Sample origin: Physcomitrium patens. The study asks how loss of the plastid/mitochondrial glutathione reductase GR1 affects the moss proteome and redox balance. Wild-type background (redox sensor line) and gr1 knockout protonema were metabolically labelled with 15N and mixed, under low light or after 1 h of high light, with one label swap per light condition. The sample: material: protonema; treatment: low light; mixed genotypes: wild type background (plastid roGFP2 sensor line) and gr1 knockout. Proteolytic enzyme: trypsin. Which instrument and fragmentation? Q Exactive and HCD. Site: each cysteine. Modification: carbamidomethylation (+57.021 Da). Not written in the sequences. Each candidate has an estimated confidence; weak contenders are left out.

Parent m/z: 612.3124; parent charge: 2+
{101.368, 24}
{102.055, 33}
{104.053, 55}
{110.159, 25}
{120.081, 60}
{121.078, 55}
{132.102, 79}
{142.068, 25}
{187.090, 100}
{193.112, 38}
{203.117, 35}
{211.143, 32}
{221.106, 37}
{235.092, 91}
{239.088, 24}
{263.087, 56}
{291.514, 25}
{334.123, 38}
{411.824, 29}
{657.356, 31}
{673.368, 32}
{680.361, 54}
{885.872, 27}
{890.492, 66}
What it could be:
* MMAPIFADLSK: highly likely
PTMs: none; Chemical formula: C55H90N12O15S2; Calculated mass: 1222.6090 Da; Precursor error: +1.0 ppm; Share of listed intensity explained: 39%; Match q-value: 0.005; Source protein: Thioredoxin domain-containing protein (LOC112279564, A0A7I4BVA0); Protein positions: 63-73; Organism: Physcomitrium patens; Observed mass: 1222.610 Da; Order not shown by the fragments: P4-I5, F6-K11
Fragment matches: 104.053 -> Imm-M | 120.081 -> Imm-F | 235.092 -> a2 | 263.087 -> b2 | 334.123 -> b3 | 680.361 -> y6 | 890.492 -> y8